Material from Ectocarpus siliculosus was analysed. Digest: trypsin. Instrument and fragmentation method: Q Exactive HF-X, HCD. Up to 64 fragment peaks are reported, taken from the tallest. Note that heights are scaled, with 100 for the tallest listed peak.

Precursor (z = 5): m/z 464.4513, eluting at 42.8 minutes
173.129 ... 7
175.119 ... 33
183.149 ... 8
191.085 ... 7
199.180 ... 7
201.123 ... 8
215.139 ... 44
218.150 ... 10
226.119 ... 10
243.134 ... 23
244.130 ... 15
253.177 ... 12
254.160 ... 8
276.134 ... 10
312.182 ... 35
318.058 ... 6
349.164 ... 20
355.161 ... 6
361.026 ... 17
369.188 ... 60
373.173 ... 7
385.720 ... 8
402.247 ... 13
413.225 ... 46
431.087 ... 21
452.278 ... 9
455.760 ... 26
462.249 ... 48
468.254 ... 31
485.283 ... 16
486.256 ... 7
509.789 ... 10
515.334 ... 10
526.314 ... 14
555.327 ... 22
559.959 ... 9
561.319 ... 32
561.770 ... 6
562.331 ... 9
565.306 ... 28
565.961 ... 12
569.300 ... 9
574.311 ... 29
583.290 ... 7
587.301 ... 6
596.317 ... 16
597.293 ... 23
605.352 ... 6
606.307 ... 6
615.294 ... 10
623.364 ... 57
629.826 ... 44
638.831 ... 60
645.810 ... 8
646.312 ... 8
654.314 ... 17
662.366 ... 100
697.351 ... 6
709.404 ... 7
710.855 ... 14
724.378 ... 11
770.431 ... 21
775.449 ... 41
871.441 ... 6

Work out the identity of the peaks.
y1 = 175.119, y2 = 312.182, y3 = 413.225, y4 = 526.314, y5 = 623.364, y6 = 770.431, y6^2+ = 385.720, b2 = 254.160, b3 = 369.188, b4 = 468.254, b5 = 596.317, b6 = 724.378, b7 = 871.441, b9^2+ = 561.770, b10^2+ = 597.293, b11^2+ = 654.314, b12^2+ = 710.855, b14^3+ = 565.961, y5-H2O = 605.352, b4-NH3^2+ = 226.119, b11-NH3^2+ = 645.810, b11-NH3^2+ M+1 = 646.312

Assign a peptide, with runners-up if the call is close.
* RPDVQQFHNANIKFPLTHR - 99%

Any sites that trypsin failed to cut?
Yes; the enzyme missed 1, after K13.

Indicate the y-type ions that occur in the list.
y1, y2, y3, y4, y5 and y6.